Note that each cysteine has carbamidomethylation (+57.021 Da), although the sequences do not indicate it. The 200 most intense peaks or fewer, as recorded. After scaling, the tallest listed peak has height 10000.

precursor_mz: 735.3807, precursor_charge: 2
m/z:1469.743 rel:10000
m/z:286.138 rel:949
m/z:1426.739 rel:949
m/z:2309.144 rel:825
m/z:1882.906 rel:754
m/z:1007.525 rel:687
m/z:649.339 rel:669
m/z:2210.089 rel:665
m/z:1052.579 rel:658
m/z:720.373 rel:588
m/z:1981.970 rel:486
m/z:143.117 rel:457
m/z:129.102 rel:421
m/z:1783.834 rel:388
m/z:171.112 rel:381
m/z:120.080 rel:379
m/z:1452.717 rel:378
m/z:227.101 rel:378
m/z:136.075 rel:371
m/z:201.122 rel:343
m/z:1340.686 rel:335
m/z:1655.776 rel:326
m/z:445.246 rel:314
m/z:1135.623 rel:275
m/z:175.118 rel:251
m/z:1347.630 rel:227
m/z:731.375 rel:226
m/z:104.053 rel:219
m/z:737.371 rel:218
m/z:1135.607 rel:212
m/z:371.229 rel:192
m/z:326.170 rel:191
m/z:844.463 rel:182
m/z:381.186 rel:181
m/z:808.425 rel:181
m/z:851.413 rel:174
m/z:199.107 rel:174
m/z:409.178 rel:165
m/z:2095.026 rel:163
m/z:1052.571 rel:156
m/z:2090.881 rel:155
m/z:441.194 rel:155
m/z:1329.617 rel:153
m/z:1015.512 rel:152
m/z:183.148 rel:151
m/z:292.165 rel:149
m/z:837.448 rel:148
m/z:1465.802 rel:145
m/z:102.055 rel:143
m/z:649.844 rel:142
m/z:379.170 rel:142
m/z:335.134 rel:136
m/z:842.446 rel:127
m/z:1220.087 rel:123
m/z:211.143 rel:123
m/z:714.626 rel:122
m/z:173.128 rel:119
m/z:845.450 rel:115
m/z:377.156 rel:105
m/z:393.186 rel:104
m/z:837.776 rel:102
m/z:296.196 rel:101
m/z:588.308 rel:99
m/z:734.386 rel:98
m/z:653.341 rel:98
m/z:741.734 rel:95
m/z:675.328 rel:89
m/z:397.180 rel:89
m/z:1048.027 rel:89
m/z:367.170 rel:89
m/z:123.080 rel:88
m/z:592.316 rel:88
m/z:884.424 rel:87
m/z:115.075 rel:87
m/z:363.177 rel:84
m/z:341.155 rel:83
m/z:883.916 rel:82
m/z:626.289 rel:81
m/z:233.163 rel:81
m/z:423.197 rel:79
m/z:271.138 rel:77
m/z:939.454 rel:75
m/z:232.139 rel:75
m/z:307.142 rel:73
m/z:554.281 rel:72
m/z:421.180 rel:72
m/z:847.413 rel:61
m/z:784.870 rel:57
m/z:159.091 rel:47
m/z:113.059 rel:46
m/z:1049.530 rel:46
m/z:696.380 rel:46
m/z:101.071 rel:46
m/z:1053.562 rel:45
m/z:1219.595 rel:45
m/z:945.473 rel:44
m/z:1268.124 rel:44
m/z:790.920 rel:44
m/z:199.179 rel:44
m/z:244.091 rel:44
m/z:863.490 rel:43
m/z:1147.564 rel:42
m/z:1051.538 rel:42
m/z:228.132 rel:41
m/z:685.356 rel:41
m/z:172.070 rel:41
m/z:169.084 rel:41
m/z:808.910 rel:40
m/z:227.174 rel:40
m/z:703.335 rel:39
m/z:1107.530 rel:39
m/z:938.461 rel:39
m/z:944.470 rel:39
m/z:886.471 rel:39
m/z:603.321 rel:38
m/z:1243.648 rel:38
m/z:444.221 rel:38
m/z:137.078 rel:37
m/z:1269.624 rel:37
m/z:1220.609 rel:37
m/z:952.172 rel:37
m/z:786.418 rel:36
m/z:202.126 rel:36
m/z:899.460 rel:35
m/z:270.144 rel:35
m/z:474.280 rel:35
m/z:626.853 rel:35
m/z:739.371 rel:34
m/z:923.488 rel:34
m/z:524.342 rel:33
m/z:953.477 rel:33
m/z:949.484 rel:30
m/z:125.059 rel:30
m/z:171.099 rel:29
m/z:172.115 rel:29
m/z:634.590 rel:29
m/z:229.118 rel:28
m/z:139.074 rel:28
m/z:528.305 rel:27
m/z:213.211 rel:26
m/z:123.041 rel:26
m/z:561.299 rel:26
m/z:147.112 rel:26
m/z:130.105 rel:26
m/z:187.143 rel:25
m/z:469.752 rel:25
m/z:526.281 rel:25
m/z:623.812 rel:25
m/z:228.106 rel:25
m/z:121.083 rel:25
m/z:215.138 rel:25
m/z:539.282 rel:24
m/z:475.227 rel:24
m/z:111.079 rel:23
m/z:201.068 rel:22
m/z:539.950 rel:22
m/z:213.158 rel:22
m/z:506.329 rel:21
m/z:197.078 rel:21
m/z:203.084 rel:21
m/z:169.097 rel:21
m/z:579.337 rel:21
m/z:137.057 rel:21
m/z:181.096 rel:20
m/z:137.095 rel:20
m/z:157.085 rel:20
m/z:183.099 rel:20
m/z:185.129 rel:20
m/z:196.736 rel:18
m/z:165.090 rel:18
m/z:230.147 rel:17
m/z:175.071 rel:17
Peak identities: [(175.118, "y1+ +R"), (474.280, "y3+ +LW"), (603.321, "y4+ +E"), (731.375, "y5+ +Q"), (844.463, "y6+ +I"), (1007.525, "y7+ +Y"), (1135.623, "y8+ +K"), (685.356, "y10++ +AY"), (172.070, "b2+ +(+43.01)-GA"), (335.134, "b3+ +Y"), (626.289, "b5+ +KY"), (739.371, "b6+ +I"), (307.142, "a3+"), (1469.743, "p+"), (101.071, "Imm-Q"), (102.055, "Imm-E"), (136.075, "Imm-Y"), (159.091, "Imm-W"), (137.078, "Imm-Y isotope")]
Peptide: (+43.01)-GAYKYIQELWR (confidence 30%); or something else (confidence 70%)
Observed mass: 1468.747 Da

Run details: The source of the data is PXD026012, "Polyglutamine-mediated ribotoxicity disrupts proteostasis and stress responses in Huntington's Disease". The study's record names Homo sapiens and Mus musculus. Sample details: method: HCD, Orbitrap MS/MS peak list (MaxQuant). The proteins underwent trypsin digestion. Fragment m/z values are singly charged equivalents where a charge could be assigned, and as recorded otherwise.